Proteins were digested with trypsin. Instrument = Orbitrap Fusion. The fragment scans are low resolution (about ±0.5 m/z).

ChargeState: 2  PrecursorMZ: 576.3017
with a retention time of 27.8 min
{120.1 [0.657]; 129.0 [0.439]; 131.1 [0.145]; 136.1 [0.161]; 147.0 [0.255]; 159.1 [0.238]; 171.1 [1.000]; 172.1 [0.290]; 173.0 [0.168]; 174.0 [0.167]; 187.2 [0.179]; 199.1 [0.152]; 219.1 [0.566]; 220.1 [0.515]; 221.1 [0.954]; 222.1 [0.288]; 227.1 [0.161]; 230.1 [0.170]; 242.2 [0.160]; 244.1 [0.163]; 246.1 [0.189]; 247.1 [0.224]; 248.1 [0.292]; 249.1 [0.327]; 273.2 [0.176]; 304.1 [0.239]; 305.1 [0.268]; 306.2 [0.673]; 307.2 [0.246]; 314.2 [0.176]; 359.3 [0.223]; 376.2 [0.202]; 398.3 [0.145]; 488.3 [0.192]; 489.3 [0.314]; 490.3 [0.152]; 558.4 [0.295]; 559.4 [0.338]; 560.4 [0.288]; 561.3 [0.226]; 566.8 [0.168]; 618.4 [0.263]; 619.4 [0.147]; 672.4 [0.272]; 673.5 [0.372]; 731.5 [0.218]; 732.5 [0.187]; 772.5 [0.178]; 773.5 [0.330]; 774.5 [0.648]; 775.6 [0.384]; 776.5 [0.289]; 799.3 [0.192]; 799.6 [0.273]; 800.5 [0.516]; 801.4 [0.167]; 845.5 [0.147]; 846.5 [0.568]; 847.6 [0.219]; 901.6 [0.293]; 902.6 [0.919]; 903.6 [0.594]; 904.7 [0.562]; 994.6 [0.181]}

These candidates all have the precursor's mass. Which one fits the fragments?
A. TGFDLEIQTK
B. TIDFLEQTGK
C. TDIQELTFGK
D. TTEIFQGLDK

The peptide is TGFDLEIQTK (A). b and y ions matched: 11 for A, 3 for B, 2 for C and 2 for D.

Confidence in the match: 0.99
Fragment ions: y1 147.0; y2 248.1; y3 376.2; y4 489.3; y5 618.4; y6 731.5; y7 846.5; b2 159.1; b3 306.2; y1-H2O 129.0; y2-H2O 230.1; y3-NH3 359.3; a2 131.1; Imm-F 120.1; y7+i 847.6